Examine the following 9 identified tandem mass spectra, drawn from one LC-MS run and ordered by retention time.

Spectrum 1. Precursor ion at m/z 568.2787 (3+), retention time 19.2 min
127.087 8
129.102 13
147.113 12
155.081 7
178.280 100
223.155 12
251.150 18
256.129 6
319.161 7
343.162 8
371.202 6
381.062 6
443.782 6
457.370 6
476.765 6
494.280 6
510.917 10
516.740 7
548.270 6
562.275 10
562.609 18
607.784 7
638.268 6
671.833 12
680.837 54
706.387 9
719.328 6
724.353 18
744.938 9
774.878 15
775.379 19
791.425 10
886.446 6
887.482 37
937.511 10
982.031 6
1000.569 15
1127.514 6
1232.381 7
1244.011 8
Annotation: a2 127.087; y1-18 129.102; y1 147.113; b2 155.081; b3 256.129; b4 343.162; p-18^3+ 562.275; p-17^3+ 562.609; y12-18^2+ 671.833; y12^2+ 680.837; y13^2+ 724.353; y14^2+ 774.878; y14^2+ isotope 775.379
Match: GPTSPGSLAM[Oxidation]YQNVHK
Probability correct: 0.90
Explained intensity: 37% | Species: Bacillus subtilis

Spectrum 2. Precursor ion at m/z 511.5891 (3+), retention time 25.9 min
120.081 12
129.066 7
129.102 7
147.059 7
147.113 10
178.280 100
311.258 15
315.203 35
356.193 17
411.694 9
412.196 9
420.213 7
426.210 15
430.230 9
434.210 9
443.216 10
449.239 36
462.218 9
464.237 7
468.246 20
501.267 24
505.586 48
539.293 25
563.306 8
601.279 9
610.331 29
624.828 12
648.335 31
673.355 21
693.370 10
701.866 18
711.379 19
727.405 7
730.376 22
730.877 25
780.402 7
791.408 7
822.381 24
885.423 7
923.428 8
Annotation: imm F 120.081; y1-18 129.102; y1 147.113; y3 315.203; b7^2+ 356.193; y7^2+ 411.694; y7^2+ isotope 412.196; b4 426.210; y4 430.230; b8-18^2+ 434.210; b8^2+ 443.216; y8^2+ 462.218; y5 501.267; p-18^3+ 505.586; b5 539.293; b6 610.331; y6 648.335; b7-18 693.370; b7 711.379; y7 822.381; b8 885.423; y8 923.428
Match: RPGDIATC[+71.0371]FADPAK
Probability correct: 0.90
Species: Bacillus subtilis

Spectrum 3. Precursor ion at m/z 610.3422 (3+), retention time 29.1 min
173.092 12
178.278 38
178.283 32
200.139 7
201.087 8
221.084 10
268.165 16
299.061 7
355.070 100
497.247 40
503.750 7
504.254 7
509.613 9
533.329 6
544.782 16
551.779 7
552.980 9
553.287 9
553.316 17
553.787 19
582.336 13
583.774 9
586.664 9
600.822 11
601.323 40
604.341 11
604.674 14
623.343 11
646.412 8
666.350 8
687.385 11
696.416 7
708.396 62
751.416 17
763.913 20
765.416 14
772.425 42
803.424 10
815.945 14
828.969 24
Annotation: b2 173.092; y2-18 200.139; b3-18 268.165; y15^3+ 552.980; y15^3+ isotope 553.316; y16^3+ 586.664; p-18^3+ 604.341; p-18^3+ isotope 604.674; y11^2+ 623.343; y13^2+ 708.396; y14-17^2+ 763.913; y14^2+ 772.425; y15^2+ 828.969
Match: ATLQGLSELKRAEDVAK
Probability correct: 0.90
Explained intensity: 35% | Species: Bacillus subtilis

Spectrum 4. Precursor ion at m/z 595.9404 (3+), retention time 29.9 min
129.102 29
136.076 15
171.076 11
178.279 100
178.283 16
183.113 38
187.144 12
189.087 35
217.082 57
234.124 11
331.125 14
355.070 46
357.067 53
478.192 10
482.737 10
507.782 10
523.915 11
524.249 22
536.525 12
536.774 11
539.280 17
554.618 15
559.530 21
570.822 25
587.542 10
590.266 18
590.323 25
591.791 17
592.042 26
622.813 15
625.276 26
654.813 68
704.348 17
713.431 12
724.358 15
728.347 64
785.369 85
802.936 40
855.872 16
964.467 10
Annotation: imm Y 136.076; a2 189.087; b2 217.082; b3 331.125; b4 478.192; y7^2+ 482.737; y12^3+ 523.915; y8^2+ 539.280; p-17^3+ 590.266; y10-64^2+ 622.813; y10^2+ 654.813; y5 704.348; y11^2+ 728.347; y12^2+ 785.369; y7 964.467
Match: SENFGC[+71.0371]LM[+15.9949]ITHYQR
Probability correct: 0.90
Species: Bacillus subtilis

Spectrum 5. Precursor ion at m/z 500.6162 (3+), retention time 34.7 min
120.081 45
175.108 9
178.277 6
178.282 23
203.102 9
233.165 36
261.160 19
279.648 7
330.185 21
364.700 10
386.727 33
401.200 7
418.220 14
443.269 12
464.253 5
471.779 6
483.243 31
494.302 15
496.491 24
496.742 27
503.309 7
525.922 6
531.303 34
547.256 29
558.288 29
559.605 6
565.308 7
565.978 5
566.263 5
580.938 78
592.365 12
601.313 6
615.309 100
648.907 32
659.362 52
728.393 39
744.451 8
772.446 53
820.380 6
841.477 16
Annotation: imm F 120.081; y5^2+ 279.648; b6^2+ 330.185; y7^2+ 364.700; b7^2+ 386.727; b4 418.220; b8^2+ 443.269; b9^2+ 471.779; a5 503.309; b5 531.303; y5 558.288; y6 615.309; b6 659.362; y7 728.393; a7 744.451; b7 772.446; y8 841.477
Match: RGFGIQLIGPENAK
Probability correct: 0.90
Explained intensity: 55% | Species: Bacillus subtilis

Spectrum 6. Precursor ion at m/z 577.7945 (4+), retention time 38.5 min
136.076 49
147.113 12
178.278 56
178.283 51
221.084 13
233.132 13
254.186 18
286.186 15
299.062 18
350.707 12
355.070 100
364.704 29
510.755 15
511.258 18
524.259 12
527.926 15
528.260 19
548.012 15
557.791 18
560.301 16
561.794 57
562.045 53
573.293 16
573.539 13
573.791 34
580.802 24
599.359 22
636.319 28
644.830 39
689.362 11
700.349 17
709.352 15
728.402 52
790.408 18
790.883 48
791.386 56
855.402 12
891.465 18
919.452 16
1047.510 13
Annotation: imm Y 136.076; y1 147.113; a2 233.132; b6^2+ 364.704; b8^2+ 510.755; b8^2+ isotope 511.258; y8^2+ 524.259; p-64^4+ 561.794; p-64^4+ isotope 562.045; p-18^4+ 573.293; p-17^4+ 573.539; p-17^4+ isotope 573.791; y9^2+ 580.802; b5 599.359; y10-17^2+ 636.319; y10^2+ 644.830; y5 689.362; y11-18^2+ 700.349; y11^2+ 709.352; b6 728.402; y6 790.408; y12^2+ 790.883; y12^2+ isotope 791.386; y13^2+ 855.402; b7 891.465; y7 919.452; y8 1047.510
Match: M[Oxidation]IKPIEYEQLQETLYHEK
Probability correct: 0.99
Explained intensity: 66% | Species: Bacillus subtilis

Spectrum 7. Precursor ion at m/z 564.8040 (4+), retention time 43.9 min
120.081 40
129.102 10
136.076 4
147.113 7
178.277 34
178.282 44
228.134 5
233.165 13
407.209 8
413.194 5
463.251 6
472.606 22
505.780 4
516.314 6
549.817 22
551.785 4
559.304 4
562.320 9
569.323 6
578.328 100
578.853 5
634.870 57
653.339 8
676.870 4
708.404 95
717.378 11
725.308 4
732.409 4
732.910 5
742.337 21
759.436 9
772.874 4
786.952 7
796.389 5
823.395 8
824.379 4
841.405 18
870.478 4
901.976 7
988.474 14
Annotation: imm F 120.081; y1-18 129.102; y1 147.113; y12^3+ 472.606; y9^2+ 549.817; y10-18^2+ 569.323; y10^2+ 578.328; y11^2+ 634.870; y12^2+ 708.404; b8-17 725.308; b8 742.337; b9-18 823.395; b9-17 824.379; b9 841.405; b10 988.474
Match: IGNGLDDGVFLGPVIREDNKK
Probability correct: 0.90
Explained intensity: 66% | Species: Bacillus subtilis

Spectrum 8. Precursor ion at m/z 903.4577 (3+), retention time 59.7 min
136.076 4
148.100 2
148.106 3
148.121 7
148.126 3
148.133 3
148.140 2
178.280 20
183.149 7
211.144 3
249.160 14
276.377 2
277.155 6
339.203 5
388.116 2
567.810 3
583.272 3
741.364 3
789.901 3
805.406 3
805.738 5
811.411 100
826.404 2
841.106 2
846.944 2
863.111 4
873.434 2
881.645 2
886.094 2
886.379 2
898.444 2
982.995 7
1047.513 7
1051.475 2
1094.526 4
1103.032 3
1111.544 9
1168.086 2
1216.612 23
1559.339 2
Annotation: imm Y 136.076; a2 249.160; b2 277.155; PLQ internal 339.203; y10^2+ 567.810; PLQED internal 583.272; y14^2+ 789.901; y22^3+ 811.411; y18^2+ 982.995; y19^2+ 1047.513; y20-17^2+ 1103.032; y20^2+ 1111.544; y21^2+ 1168.086; y22^2+ 1216.612
Match: YIPLQEDGTISLEDVRETVTSNTK
Probability correct: 0.90
Explained intensity: 66% | Species: Bacillus subtilis

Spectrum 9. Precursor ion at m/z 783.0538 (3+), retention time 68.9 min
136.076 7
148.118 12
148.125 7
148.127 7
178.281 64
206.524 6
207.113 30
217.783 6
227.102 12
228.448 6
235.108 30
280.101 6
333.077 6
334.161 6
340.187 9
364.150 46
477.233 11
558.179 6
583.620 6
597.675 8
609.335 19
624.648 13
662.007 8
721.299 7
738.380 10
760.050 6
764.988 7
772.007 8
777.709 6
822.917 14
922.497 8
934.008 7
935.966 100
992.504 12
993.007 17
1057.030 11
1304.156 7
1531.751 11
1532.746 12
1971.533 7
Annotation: imm Y 136.076; a2 207.113; PE internal 227.102; b2 235.108; ELP internal 340.187; b3 364.150; b4 477.233; y5 609.335; y17^3+ 662.007; y6 738.380; y14^2+ 822.917; y8 922.497; y16^2+ 935.966; y17^2+ 992.504; y17^2+ isotope 993.007; y18^2+ 1057.030; y13 1531.751; y13 isotope 1532.746
Match: AYELPELPYAYDALEPHIDK
Probability correct: 0.90
Explained intensity: 63% | Species: Bacillus subtilis

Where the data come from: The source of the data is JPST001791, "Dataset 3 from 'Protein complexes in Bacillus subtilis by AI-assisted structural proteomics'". The sample originates from Bacillus subtilis subsp. subtilis str. 168. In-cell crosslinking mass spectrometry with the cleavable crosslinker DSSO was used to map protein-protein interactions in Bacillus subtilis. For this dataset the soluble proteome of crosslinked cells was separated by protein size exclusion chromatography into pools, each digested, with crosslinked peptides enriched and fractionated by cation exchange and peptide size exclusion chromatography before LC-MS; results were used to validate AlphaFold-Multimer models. Sample conditions: strain: 168; material: cells, soluble proteome; treatment: in-cell crosslinking with DSSO; extract: crosslinked peptides enriched by cation exchange and size exclusion chromatography. The peptides result from digestion with trypsin. MS/MS acquired on Orbitrap Fusion Lumos.